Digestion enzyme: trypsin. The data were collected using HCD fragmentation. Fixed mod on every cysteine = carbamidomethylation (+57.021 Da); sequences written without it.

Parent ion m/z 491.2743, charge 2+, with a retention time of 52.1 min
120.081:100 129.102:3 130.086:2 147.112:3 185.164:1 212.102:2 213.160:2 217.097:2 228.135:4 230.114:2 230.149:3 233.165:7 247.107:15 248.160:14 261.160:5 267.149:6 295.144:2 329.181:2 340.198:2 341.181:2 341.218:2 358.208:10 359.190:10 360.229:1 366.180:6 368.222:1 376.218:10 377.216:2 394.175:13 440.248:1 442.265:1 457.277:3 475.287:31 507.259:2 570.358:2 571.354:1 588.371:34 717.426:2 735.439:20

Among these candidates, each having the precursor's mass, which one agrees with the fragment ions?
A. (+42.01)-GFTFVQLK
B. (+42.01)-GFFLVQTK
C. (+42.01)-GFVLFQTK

The answer is B, (+42.01)-GFFLVQTK. How many b and y ions match? 4 for A, 10 for B and 6 for C.

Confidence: firm, 99%
Labelled peaks:
| m/z | ion |
|---|---|
| 147.112 | y1 |
| 248.160 | y2 |
| 376.218 | y3 |
| 475.287 | y4 |
| 588.371 | y5 |
| 735.439 | y6 |
| 368.222 | y6 2+ |
| 247.107 | b2 |
| 394.175 | b3 |
| 507.259 | b4 |
| 129.102 | y1-H2O |
| 130.086 | y1-NH3 |
| 230.149 | y2-H2O |
| 358.208 | y3-H2O |
| 359.190 | y3-NH3 |
| 457.277 | y4-H2O |
| 570.358 | y5-H2O |
| 717.426 | y6-H2O |
| 366.180 | a3 |
| 185.164 | int. LV-CO |
| 212.102 | int. QT-H2O |
| 213.160 | int. LV |
| 228.135 | int. VQ |
| 230.114 | int. QT |
| 233.165 | int. FL-CO |
| 261.160 | int. FL |
| 267.149 | int. FF-CO |
| 295.144 | int. FF |
| 329.181 | int. VQT |
| 341.218 | int. LVQ |
| 360.229 | int. FLV |
| 442.265 | int. LVQT |
| 120.081 | immonium F |